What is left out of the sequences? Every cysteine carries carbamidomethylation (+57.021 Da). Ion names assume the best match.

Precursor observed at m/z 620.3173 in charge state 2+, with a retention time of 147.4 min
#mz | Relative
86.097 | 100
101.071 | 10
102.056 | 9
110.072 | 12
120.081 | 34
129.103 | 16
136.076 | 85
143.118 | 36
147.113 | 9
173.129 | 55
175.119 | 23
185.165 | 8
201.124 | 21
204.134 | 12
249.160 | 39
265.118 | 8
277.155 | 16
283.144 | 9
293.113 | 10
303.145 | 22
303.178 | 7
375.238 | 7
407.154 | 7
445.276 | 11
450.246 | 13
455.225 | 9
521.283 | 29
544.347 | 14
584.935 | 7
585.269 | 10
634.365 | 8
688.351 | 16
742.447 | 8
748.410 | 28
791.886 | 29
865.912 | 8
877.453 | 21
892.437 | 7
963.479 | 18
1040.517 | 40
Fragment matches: 147.113 [y1], 688.351 [y6], 892.437 [y8], 963.479 [y9], 277.155 [b2], 129.103 [y1-18], 249.160 [a2], 86.097 [imm L/I], 102.056 [imm E], 120.081 [imm F], 136.076 [imm Y]
Likeliest peptide: LYAGFPLEN[+0.9840]SK
Assignment confidence: 55%
Alternative assignments: none found
Precursor neutral mass: 1238.620 Da

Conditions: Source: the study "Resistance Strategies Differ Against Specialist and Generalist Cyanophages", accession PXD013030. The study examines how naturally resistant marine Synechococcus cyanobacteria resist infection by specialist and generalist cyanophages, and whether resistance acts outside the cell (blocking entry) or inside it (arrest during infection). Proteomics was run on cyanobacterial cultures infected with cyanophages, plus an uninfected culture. The digesting enzyme was trypsin. The peptide ions were fragmented by HCD; the mass spectrometer was Q Exactive.